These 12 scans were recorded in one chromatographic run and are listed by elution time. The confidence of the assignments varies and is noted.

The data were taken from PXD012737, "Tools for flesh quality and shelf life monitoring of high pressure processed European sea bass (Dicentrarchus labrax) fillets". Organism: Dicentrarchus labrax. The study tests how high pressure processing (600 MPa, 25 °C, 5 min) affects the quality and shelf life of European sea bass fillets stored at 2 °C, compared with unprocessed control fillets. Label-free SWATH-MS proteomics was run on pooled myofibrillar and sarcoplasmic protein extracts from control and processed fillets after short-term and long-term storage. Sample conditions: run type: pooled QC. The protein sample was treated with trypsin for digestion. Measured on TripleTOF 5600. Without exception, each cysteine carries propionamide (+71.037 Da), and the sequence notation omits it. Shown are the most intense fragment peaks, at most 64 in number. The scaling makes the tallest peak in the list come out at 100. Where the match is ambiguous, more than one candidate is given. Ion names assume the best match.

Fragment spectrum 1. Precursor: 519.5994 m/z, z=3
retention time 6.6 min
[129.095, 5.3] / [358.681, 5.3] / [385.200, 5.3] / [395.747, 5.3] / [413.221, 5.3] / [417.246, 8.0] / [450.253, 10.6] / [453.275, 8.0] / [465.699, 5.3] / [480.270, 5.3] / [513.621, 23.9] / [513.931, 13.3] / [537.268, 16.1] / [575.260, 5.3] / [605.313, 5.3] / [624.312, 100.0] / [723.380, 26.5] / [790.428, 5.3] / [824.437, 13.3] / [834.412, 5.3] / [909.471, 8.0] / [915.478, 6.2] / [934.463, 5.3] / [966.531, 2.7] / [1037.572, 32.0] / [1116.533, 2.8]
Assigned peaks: 450.253: y3 +QFR, 537.268: y4 +S, 624.312: y5 +S, 723.380: y6 +V, 824.437: y7 +T, 605.313: b6, 834.412: b8 +QT, 934.463: y8-H2O, 915.478: b9-H2O, 513.931: precursor-NH3 3+
Top hit: KKGGSM(+15.99)QTVSSQFR (0.90)
Elemental formula: C64H109N21O22S

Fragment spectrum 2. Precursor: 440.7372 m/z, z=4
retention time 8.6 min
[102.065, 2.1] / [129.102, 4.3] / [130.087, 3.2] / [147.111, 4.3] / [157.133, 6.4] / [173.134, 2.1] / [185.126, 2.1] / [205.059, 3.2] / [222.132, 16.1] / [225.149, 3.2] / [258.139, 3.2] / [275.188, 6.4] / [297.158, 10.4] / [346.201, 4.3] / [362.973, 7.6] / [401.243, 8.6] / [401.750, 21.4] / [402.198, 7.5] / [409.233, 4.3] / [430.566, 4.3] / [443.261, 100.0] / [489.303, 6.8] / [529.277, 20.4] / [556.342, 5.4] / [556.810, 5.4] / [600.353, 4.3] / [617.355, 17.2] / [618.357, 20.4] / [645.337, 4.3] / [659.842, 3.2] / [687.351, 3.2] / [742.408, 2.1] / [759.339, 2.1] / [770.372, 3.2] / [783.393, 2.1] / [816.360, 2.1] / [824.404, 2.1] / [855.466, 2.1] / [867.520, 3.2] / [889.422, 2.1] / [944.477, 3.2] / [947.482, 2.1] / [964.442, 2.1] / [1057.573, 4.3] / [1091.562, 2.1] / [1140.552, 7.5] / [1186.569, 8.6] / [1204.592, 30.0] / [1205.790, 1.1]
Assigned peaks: 147.111: y1 +K, 346.201: y3 +AQ, 443.261: y4 +P, 222.132: y4 2+, 556.342: b5, 258.139: b7 3+ +ES, 1057.573: b10 +IDG, 529.277: b10 2+, 1204.592: b11 +M(+15.99), 402.198: b11 3+, 129.102: y1-H2O, 130.087: y1-NH3, 1186.569: b11-H2O
Top hit: KLEKGESIDGM(+15.99)IPAQK (0.90)
Elemental formula: C75H130N20O26S
Protein: creatine kinase (ckmb, A0A8C4FDU7)
Organism: Dicentrarchus labrax

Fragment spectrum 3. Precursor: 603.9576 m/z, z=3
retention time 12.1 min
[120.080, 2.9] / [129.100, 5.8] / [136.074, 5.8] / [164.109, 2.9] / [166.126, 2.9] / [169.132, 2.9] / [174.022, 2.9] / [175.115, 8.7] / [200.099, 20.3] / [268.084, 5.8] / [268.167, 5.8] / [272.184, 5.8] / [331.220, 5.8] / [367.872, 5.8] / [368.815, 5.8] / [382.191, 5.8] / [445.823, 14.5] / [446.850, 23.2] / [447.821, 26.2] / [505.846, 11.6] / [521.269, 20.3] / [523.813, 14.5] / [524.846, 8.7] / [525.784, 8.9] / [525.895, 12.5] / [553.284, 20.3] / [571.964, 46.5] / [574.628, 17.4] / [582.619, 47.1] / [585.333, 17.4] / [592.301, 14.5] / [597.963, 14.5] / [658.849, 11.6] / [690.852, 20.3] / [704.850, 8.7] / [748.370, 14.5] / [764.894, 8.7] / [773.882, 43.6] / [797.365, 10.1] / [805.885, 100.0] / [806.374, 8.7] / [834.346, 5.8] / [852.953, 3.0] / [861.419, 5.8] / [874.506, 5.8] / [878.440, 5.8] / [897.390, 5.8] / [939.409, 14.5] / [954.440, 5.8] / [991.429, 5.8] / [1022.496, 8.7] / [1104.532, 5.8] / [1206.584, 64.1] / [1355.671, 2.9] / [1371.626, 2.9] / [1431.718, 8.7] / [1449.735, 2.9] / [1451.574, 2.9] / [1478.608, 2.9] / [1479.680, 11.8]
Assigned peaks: 331.220: y2 +RR, 553.284: y9 2+, 690.852: y11 2+ +FK, 748.370: y12 2+ +D, 805.885: y13 2+ +D, 200.099: b2 +AQ, 834.346: b7, 773.882: y13-CH4SO 2+, 797.365: y13-NH3 2+, 582.619: precursor-CH4SO 3+, 597.963: precursor-H2O 3+, 120.080: imm F
Top hit: AQDDFKEQAAM(+15.99)VERR (0.90)
Elemental formula: C74H120N24O27S

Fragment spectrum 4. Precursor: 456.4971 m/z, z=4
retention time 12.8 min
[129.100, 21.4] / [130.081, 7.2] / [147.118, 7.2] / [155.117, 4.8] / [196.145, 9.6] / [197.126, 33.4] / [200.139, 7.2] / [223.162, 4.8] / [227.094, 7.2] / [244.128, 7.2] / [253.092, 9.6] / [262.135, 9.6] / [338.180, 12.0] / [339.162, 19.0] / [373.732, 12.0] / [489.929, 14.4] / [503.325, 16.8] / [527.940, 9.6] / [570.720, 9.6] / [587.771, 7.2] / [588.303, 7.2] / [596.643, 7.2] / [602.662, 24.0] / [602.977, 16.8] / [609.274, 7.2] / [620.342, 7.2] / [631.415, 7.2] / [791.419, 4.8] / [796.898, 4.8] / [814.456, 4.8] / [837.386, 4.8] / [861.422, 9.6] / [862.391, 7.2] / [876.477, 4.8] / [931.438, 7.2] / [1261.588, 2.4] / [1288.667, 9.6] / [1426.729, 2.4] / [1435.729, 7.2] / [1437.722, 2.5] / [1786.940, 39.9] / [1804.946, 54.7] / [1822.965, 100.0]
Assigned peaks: 262.135: y2 +DK, 503.325: y4 +LK, 631.415: y5 +K, 620.342: y10 2+, 489.929: y12 3+ +ID, 791.419: y13 2+ +N, 527.940: y13 3+, 244.128: y2-H2O, 338.180: b3-H2O, 339.162: b3-NH3, 587.771: b10-H2O 2+, 1822.965: precursor
Top hit: QLNIDHLNEDKLKDK (0.90)
Elemental formula: C78H131N23O27
Protein: Troponin T type 3a (skeletal, fast) (tnnt3a, A0A8C4NRE8)
Organism: Dicentrarchus labrax

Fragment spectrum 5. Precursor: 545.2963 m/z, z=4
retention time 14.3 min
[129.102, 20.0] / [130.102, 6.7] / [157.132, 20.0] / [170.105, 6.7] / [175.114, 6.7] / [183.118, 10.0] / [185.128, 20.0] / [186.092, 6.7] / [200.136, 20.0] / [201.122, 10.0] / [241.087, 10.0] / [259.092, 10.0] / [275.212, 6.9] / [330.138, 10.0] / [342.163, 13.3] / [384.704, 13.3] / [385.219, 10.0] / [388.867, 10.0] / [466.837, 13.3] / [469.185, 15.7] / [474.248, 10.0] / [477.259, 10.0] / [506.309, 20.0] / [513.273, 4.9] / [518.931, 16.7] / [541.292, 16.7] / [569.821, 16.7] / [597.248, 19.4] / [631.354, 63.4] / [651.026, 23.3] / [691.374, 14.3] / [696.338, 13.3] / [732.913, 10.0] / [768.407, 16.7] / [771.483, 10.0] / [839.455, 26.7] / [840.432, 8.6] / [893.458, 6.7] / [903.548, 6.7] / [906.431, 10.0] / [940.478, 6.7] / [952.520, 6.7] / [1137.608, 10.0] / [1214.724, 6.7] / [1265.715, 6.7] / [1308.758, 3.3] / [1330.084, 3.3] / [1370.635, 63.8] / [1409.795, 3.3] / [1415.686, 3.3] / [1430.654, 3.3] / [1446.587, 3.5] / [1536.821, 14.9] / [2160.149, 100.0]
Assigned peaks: 631.354: y6, 768.407: y7 +H, 384.704: y7 2+, 839.455: y8 +A, 952.520: y9 +L, 1137.608: y11 +NA, 1265.715: y12 +K, 732.913: y14 2+ +KA, 651.026: y18 3+, 469.185: b4-NH3, 597.248: b5-H2O, 200.136: a2, 385.219: internal-AKNA
Top hit: QVEEEVKAKNALAHGLQSAR (0.90)
Elemental formula: C92H156N30O31

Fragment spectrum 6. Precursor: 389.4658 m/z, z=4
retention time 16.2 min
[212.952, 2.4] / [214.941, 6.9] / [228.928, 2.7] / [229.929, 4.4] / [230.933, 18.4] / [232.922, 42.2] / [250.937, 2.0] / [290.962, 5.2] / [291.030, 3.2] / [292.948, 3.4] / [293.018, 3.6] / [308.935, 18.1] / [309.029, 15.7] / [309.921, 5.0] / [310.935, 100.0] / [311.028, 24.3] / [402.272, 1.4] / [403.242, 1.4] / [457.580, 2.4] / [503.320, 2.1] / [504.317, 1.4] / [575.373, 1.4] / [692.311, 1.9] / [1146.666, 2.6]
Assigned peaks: 457.580: y12 3+
Top hit: ALLGSKHTVNMDLR (0.60)

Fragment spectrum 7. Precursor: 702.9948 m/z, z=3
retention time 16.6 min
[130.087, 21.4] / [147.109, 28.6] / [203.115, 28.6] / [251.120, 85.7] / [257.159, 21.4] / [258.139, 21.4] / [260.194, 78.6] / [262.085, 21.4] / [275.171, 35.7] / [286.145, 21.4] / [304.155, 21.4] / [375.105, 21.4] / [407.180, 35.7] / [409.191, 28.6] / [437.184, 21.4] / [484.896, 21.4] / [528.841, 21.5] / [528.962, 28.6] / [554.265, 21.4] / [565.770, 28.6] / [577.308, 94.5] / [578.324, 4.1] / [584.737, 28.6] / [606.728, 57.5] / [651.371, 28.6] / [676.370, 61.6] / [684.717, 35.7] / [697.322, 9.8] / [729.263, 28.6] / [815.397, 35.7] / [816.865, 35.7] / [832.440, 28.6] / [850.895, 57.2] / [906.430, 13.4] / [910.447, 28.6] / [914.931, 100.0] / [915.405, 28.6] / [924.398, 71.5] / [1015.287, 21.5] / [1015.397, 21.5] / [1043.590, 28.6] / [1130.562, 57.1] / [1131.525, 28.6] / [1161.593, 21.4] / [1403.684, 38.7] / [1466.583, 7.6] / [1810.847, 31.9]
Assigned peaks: 260.194: y2 +LK, 651.371: y5 +YLD, 1161.593: y9, 815.397: y13 2+, 850.895: y14 2+ +A, 914.931: y15 2+ +Q, 407.180: b3 +FMQ, 924.398: b15 2+, 130.087: y1-NH3, 1810.847: y15-H2O, 906.430: y15-NH3 2+, 915.405: b15-H2O 2+, 251.120: a2, 697.322: precursor-NH3 3+
Top hit: FMQASEDHMKNHYLDLK (0.90)
Elemental formula: C92H139N25O28S2
Protein: Nucleoside diphosphate kinase B (LOC127374644, A0A8C4HBL2)
Organism: Dicentrarchus labrax

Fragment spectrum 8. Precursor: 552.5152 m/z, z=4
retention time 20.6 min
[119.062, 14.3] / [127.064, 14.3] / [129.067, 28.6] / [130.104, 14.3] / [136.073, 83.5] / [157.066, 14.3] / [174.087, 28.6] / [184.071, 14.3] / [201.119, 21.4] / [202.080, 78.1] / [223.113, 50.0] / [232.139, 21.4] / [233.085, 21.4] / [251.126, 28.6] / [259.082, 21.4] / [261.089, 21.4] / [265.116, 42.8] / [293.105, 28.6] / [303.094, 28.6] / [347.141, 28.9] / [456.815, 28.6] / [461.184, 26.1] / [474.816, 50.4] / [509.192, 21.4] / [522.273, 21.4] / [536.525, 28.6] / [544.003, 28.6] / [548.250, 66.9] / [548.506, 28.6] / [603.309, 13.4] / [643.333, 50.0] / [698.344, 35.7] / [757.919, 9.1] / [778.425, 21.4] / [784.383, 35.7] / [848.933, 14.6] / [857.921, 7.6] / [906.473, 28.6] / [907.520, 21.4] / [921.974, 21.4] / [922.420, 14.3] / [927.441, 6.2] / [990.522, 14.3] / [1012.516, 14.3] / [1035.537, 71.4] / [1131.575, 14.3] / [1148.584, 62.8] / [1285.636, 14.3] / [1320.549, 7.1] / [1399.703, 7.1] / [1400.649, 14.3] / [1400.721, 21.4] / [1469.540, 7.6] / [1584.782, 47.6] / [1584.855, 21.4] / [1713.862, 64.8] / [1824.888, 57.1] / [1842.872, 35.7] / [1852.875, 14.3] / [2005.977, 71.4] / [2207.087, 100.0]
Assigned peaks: 906.473: y7, 1035.537: y8 +E, 643.333: y10 2+ +HL, 1400.721: y11 +D, 1713.862: y14 +EAL, 1842.872: y15 +E, 2005.977: y16 +Y, 698.344: y17 3+ +S, 202.080: b2 +NS, 1131.575: y9-NH3, 784.383: y13-NH3 2+, 848.933: y14-NH3 2+, 1824.888: y15-H2O, 184.071: b2-H2O, 347.141: b3-H2O, 174.087: a2, 548.250: precursor-NH3 4+, 509.192: internal-SYEE, 136.073: imm Y, 548.506: precursor-NH3 4+ isotope
Top hit: NSYEEALDHLETMKRENK (0.90)
Elemental formula: C92H147N27O34S

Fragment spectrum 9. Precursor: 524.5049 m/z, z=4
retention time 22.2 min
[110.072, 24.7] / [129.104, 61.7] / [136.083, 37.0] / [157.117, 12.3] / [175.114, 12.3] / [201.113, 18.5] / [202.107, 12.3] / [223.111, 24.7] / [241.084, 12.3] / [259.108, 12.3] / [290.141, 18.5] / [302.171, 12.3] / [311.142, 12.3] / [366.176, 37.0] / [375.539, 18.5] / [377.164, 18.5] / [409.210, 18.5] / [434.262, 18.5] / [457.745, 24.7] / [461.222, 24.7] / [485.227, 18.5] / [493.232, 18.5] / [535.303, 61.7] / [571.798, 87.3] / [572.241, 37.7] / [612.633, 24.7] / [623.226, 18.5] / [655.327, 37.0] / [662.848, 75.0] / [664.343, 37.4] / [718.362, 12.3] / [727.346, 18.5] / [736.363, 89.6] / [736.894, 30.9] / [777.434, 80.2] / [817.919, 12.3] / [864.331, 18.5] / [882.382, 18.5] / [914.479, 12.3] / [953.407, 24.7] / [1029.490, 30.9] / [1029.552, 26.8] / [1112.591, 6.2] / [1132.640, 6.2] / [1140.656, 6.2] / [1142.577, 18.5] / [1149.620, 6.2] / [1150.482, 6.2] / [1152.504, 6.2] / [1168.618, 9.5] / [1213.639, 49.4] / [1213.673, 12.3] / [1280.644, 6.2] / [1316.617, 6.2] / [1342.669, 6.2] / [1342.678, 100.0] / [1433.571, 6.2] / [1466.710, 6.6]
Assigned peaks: 434.262: y3 +MKR, 535.303: y4 +T, 664.343: y5 +E, 777.434: y6 +L, 914.479: y7 +H, 457.745: y7 2+, 1142.577: y9 +LD, 571.798: y9 2+, 1213.639: y10 +A, 1342.678: y11 +E, 736.363: y12 2+ +E, 612.633: y15 3+ +NSY, 655.327: y16 3+ +K, 461.222: b4, 377.164: b6 2+ +YE, 882.382: b7 +E, 953.407: b8 +A, 662.848: y11-H2O 2+, 727.346: y12-H2O 2+, 366.176: internal-LDH, 110.072: imm H
Top hit: MKNSYEEALDHLETMKR (0.99)
Elemental formula: C88H143N25O30S2

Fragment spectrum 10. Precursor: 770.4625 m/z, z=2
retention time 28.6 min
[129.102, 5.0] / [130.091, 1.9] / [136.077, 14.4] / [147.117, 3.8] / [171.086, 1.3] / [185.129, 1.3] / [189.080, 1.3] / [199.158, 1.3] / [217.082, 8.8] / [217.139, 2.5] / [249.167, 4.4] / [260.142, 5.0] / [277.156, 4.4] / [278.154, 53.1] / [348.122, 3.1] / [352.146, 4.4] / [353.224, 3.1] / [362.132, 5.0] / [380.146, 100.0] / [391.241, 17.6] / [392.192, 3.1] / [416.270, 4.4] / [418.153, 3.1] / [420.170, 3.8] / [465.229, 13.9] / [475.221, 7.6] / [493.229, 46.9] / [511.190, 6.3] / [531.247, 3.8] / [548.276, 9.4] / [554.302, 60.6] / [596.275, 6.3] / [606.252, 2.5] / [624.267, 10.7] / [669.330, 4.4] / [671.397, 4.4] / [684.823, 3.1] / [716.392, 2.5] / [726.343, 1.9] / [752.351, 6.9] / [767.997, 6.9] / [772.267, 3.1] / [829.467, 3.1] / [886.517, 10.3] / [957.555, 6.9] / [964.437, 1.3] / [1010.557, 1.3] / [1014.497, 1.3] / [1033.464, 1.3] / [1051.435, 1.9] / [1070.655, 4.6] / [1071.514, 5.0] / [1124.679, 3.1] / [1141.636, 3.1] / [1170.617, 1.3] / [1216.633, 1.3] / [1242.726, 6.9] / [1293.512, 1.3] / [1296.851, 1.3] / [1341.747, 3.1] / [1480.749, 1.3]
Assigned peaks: 416.270: y4, 886.517: y9, 957.555: y10 +A, 1242.726: y13 +TAL, 671.397: y14 2+ +V, 1124.679: b12
Top hit: VVVTALAGLKGDLAGR (0.90)
Elemental formula: C68H122N20O20
Protein: Creatine kinase S-type, mitochondrial (ckmt2a, A0A8C4E240)
Organism: Dicentrarchus labrax

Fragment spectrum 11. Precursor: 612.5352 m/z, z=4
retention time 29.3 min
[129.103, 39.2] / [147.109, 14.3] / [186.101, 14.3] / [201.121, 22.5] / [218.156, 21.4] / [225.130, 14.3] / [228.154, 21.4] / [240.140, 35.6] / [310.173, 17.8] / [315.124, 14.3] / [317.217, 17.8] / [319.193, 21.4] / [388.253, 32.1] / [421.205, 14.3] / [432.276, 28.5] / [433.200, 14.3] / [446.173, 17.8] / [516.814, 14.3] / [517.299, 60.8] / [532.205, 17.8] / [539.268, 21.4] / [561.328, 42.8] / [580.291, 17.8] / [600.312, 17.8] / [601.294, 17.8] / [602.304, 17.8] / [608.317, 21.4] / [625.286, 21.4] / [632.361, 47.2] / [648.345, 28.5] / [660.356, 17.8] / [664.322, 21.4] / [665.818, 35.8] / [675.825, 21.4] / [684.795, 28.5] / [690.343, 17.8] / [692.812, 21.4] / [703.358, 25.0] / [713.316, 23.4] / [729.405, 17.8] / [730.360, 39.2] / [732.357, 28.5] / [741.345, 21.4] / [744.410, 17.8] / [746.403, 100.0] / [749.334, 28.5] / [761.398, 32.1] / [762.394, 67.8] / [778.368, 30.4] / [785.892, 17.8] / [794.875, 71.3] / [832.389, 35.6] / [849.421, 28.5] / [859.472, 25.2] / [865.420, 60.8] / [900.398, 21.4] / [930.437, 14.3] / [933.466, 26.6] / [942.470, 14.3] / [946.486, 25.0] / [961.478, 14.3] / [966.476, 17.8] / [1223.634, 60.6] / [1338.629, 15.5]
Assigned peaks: 147.109: y1 +K, 317.217: y3 +VA, 388.253: y4 +A, 517.299: y5 +E, 664.322: y6 +M(+15.99), 778.368: y7 +N, 865.420: y8 +S, 433.200: y8 2+, 684.795: b11 2+, 741.345: b12 2+ +L, 201.121: y2-NH3
Top hit: EKSEYKMEIDDLTSNM(+15.99)EAVAK (0.50); alternatively EKSEYKM(+15.99)EIDDLTSNMEAVAK (0.40)

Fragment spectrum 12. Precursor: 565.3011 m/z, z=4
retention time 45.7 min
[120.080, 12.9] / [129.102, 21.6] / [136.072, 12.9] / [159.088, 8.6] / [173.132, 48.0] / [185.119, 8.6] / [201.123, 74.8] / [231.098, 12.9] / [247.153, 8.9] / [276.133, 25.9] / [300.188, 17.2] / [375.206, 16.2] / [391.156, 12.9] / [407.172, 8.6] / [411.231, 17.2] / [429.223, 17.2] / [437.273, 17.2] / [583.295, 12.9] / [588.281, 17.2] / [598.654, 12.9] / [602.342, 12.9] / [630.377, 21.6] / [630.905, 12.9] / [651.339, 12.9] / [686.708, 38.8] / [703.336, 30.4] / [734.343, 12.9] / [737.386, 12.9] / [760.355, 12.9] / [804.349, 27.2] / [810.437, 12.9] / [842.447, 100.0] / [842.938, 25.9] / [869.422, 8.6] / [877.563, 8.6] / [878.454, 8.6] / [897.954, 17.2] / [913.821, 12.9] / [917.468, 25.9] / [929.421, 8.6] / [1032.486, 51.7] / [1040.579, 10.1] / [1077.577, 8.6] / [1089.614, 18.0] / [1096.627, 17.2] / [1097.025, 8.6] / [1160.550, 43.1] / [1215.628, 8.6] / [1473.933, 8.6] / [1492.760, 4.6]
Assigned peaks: 588.281: y4, 804.349: y6 +TD, 1032.486: y8 +DL, 1160.550: y9 +K, 842.447: y14 2+, 201.123: b2 +SL, 300.188: b3 +V, 897.954: y15-NH3 2+, 1077.577: y18-NH3 2+, 120.080: imm F
Top hit: SLVFQPLAELKDLTDFEHR (0.90)
Elemental formula: C103H160N26O31